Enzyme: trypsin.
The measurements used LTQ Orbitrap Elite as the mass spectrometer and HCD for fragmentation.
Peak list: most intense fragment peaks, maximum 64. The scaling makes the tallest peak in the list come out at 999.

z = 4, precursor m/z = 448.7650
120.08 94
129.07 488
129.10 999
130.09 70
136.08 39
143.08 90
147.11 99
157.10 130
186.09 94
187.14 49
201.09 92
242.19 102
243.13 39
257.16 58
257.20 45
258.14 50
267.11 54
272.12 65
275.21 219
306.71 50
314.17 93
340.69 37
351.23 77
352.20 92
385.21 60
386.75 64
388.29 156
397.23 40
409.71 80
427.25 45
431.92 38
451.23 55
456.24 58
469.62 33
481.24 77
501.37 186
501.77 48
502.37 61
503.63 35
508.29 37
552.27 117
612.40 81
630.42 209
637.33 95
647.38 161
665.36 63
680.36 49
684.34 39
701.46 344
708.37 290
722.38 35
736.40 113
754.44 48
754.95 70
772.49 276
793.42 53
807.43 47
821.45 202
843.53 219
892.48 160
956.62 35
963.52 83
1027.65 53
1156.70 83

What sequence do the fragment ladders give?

Since the precursor at m/z 448.7650 has charge 4+, its neutral mass is 1791.031 Da.

The y-ion series, read from the C-terminus, with a start of 19.018 (water plus a proton):
y1 147.11: +128.09 = K
y2 275.21: +128.10 = K
y3 388.29: +113.08 = L/I
y4 501.37: +113.08 = L/I
y5 630.42: +129.05 = E
y6 701.46: +71.04 = A
y7 772.49: +71.03 = A
y8 843.53: +71.04 = A
y9 956.62: +113.09 = L/I
y10 1027.65: +71.03 = A
y11 1156.70: +129.05 = E
Going from the last y ion to the whole peptide (MH+): 635.34 = an open gap

b series (read from the N-terminus; start 1.007, a proton):
b? 129.07: +128.06 = possibly Q, or A + G
b? 186.09: +57.02 = G

Between the cleavages of b 186.09 and y 1156.70, by the precursor mass: 450.26 = an open gap

Combined: [gap 128.06]G[gap 450.26]EALAAAELLKK. These steps give only the mass of each gap. L stands for leucine or isoleucine, which have the same mass.

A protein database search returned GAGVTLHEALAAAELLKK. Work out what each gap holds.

Gap 128.06 -> GA (128.059)
Gap 450.26 -> VTLH (450.259)
Total: 1791.025 Da calculated, 1791.031 Da from the precursor.

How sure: 0.99
Interpreted peaks: 147.11 is y1; 275.21 is y2; 388.29 is y3; 501.37 is y4; 630.42 is y5; 701.46 is y6; 351.23 is y6²⁺; 772.49 is y7; 386.75 is y7²⁺; 843.53 is y8; 956.62 is y9; 1027.65 is y10; 1156.70 is y11; 647.38 is y12²⁺; 431.92 is y12³⁺; 469.62 is y13³⁺; 754.44 is y14²⁺; 129.07 is b2; 186.09 is b3; 129.10 is y1-H2O; 130.09 is y1-NH3; 257.20 is y2-H2O; 612.40 is y5-H2O; 306.71 is y5-H2O²⁺; 409.71 is b9-H2O²⁺; 501.77 is b11-H2O²⁺; 637.33 is b14-H2O²⁺; 143.08 is AA internal; 157.10 is GV internal; 201.09 is EA internal; 242.19 is LK internal; 243.13 is EL internal; 258.14 is GVT internal; 267.11 is HE internal; 272.12 is AAE internal; 314.17 is EAL internal; 352.20 is TLH internal; 385.21 is EALA internal; 427.25 is AELL internal; 451.23 is LHEA internal; 481.24 is TLHE internal; 754.95 is y14²⁺ 13C